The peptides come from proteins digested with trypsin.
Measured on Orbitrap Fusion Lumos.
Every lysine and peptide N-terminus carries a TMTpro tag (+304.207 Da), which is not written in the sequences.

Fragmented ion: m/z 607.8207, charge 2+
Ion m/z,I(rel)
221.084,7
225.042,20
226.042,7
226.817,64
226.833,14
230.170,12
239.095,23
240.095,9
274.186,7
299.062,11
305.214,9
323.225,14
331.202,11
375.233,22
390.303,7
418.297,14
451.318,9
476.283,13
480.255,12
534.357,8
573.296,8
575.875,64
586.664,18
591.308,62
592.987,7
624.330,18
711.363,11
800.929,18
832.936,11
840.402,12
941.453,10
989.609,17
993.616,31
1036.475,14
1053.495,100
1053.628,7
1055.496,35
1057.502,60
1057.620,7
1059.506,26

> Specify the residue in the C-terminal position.
That is arginine (R).

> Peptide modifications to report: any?
No modification to report.

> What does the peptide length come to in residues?
It has 8 residues.

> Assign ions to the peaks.
274.186 = y2 +VR, 375.233 = y3 +T, 591.308 = y5 +SE, 624.330 = b3 +GFD, 711.363 = b4 +S, 840.402 = b5 +E, 941.453 = b6 +T, 573.296 = y5-H2O, 305.214 = whole tag

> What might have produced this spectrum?
GFDSETVR 0.95

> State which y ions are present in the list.
y2, y3 and y5.

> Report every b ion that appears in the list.
b3, b4, b5 and b6.

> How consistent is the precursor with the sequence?
We calculate m/z 607.8205, so the error is +0.4 ppm.

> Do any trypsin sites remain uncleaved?
None.